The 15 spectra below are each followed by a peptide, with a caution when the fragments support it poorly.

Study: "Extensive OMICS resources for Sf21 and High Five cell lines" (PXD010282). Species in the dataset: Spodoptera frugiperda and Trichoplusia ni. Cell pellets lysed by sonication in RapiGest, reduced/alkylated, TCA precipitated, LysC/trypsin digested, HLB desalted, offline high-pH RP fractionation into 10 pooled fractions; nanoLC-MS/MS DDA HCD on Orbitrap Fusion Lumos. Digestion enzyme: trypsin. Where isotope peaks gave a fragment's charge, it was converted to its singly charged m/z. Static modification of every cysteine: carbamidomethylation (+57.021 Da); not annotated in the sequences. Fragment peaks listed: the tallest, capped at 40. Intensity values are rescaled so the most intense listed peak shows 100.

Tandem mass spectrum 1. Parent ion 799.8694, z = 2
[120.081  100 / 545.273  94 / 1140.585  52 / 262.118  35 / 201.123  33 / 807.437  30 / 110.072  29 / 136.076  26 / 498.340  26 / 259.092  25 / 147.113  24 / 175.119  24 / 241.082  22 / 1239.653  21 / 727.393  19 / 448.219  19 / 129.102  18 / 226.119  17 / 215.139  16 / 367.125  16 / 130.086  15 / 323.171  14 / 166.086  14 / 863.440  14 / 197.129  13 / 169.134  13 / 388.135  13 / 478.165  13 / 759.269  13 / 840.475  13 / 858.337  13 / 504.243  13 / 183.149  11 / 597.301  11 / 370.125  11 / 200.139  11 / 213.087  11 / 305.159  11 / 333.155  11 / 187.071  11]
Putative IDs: unidentified

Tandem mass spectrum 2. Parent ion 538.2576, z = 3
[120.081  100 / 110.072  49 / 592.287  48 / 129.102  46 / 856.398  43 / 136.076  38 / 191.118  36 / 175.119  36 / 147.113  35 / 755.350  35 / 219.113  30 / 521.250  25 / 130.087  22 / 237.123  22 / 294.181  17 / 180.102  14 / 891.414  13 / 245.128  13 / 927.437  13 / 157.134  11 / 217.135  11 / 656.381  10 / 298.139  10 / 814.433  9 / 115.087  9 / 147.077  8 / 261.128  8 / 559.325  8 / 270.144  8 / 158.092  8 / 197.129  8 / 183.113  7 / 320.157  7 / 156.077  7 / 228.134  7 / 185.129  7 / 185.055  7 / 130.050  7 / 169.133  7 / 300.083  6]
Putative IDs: no peptide assigned

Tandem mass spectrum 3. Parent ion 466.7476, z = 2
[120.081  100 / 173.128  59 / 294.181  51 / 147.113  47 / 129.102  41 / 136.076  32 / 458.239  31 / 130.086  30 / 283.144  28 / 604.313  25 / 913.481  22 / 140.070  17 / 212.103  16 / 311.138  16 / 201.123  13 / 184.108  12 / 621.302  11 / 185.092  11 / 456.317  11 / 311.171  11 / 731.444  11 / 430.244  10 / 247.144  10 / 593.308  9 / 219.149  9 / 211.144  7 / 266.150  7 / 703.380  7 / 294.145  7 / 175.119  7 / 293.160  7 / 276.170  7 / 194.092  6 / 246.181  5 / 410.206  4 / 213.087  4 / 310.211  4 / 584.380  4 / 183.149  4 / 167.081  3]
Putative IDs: {"QTVFYFK": "probable"}
Formula: C47H65N9O11
Ions assigned: {"120.081": "imm(F)", "173.128": "int(TV-CO)", "294.181": "y2", "147.113": "y1", "129.102": "y1-H2O", "136.076": "imm(Y)", "458.239": "parent-NH3^2+", "130.086": "y1-NH3", "283.144": "int(FY-CO)", "604.313": "y4", "212.103": "b2-H2O", "311.138": "int(FY)", "201.123": "int(TV)", "621.302": "b5-H2O", "311.171": "b3-H2O", "247.144": "int(VF)", "219.149": "int(VF-CO)", "703.380": "y5", "294.145": "y4-NH3^2+", "276.170": "y2-H2O", "410.206": "int(VFY)", "213.087": "b2-NH3"}

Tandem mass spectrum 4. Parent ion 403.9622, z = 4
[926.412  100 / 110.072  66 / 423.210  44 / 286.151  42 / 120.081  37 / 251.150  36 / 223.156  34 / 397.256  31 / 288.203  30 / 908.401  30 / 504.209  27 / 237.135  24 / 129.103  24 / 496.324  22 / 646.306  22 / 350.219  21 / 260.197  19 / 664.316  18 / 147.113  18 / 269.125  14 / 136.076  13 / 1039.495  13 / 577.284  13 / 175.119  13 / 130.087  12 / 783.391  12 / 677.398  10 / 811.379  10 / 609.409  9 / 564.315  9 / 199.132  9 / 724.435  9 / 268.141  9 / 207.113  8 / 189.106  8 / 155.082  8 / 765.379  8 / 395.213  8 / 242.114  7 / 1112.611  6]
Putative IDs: none found

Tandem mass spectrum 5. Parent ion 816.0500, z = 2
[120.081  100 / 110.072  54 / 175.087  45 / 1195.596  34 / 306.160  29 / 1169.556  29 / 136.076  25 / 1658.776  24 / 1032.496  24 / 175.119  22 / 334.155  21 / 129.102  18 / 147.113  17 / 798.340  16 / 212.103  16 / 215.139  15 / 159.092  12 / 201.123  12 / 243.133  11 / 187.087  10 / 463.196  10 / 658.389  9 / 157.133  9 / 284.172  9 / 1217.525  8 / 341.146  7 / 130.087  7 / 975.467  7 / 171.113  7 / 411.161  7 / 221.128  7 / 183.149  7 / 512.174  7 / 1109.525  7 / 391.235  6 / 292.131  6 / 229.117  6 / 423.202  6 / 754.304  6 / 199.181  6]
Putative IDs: unknown

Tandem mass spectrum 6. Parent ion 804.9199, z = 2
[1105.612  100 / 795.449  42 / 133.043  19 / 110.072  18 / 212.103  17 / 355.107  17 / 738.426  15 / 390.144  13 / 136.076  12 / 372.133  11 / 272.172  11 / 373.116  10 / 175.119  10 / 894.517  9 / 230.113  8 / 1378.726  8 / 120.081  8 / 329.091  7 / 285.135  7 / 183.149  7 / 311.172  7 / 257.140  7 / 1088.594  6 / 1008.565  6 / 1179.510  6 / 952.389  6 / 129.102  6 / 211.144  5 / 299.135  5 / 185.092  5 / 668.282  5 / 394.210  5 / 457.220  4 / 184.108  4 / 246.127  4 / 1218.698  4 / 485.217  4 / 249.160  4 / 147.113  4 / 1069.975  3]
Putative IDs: unknown

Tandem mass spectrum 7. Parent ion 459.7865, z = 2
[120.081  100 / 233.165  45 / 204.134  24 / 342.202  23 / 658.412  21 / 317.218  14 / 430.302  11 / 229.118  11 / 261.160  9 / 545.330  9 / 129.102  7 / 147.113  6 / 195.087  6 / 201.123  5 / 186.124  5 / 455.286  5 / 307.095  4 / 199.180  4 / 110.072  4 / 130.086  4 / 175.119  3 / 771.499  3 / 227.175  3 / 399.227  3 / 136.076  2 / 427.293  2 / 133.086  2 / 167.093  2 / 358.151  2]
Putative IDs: unidentified

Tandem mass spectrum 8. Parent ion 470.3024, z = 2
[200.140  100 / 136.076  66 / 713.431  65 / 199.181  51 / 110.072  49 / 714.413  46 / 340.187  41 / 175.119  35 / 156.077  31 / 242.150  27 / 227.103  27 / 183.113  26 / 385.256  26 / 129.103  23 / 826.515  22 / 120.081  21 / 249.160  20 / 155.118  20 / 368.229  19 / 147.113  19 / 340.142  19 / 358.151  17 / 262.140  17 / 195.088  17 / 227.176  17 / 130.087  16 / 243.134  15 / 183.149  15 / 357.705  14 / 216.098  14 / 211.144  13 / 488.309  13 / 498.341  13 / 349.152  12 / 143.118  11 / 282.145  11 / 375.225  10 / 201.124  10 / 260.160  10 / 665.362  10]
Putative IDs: {"ILSQIPLR": "probable"}
Formula: C43H78N12O11
Ions assigned: {"713.431": "y6", "199.181": "a2", "175.119": "y1", "385.256": "y3", "826.515": "y7", "368.229": "y3-NH3", "227.176": "b2", "498.341": "y4"}

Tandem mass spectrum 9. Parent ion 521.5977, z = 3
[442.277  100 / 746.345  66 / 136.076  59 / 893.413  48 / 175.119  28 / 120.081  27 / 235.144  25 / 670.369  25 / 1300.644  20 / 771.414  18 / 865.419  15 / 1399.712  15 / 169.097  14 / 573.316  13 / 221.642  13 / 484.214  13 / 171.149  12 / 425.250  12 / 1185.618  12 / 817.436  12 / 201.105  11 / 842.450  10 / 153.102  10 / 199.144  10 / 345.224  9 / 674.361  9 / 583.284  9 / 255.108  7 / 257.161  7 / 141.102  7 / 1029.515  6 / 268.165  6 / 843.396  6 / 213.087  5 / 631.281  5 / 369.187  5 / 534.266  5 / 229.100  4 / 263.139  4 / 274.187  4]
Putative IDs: none found

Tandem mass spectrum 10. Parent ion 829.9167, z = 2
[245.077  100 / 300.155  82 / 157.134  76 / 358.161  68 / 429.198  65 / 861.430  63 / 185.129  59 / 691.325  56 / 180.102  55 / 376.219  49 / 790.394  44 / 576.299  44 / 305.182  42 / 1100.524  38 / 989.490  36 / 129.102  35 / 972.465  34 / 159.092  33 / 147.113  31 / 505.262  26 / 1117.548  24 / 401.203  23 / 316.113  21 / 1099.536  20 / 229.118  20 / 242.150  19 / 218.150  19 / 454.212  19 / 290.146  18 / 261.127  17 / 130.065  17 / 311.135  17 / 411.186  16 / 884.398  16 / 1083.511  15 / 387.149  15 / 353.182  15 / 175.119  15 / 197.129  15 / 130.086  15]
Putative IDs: {"EPTTVQTQTPGVDGTK": "favoured"}
Ions assigned: {"300.155": "a3", "429.198": "b4", "576.299": "y6", "305.182": "y3", "129.102": "y1-H2O", "147.113": "y1", "401.203": "a4", "411.186": "b4-H2O", "130.086": "y1-NH3"}

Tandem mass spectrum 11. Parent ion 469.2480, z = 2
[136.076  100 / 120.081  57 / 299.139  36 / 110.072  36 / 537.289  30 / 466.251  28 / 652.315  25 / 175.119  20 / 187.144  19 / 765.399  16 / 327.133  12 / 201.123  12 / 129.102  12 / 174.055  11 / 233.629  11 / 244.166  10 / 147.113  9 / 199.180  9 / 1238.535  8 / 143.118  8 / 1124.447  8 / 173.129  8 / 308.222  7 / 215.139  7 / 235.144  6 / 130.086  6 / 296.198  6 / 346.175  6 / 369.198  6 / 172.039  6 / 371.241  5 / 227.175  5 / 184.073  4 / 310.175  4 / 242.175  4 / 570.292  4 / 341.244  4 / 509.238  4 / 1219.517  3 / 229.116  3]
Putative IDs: no peptide assigned

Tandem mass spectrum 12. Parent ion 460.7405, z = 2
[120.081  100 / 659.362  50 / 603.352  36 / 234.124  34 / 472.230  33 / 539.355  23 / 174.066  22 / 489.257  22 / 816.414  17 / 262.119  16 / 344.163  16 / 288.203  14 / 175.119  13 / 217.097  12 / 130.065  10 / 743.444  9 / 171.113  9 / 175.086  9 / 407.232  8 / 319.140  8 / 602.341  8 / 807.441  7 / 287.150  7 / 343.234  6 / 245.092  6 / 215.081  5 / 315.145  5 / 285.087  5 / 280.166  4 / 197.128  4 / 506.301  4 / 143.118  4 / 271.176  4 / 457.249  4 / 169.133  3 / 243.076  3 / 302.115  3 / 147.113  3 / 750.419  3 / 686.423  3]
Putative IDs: unassigned

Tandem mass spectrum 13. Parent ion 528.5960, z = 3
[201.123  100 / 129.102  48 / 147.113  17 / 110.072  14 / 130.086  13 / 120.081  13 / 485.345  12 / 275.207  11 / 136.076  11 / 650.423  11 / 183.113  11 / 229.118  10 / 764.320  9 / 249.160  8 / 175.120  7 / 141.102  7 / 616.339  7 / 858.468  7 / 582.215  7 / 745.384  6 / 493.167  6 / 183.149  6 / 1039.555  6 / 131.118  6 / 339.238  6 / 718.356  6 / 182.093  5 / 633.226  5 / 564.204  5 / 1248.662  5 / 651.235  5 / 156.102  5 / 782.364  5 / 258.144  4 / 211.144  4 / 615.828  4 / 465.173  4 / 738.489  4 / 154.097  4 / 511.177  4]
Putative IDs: no peptide assigned

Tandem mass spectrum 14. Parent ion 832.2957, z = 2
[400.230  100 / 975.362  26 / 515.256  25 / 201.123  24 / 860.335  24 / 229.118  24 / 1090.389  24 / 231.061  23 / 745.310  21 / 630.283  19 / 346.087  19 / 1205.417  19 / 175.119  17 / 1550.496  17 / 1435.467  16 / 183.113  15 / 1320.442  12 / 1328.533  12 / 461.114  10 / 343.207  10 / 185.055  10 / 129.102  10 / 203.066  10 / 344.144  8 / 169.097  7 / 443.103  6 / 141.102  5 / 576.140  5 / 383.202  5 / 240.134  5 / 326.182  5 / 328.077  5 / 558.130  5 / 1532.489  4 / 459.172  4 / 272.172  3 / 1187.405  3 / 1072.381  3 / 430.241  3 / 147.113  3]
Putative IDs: unassigned

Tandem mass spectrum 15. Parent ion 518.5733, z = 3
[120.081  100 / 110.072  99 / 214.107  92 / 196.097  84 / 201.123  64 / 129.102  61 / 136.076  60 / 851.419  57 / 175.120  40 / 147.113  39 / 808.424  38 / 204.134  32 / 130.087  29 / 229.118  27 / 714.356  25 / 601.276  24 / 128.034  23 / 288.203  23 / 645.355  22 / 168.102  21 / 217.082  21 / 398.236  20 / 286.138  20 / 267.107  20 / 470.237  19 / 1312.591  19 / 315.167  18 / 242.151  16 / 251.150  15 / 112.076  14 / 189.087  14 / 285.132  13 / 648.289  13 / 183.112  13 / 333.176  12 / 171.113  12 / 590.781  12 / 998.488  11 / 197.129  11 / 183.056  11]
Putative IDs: no peptide assigned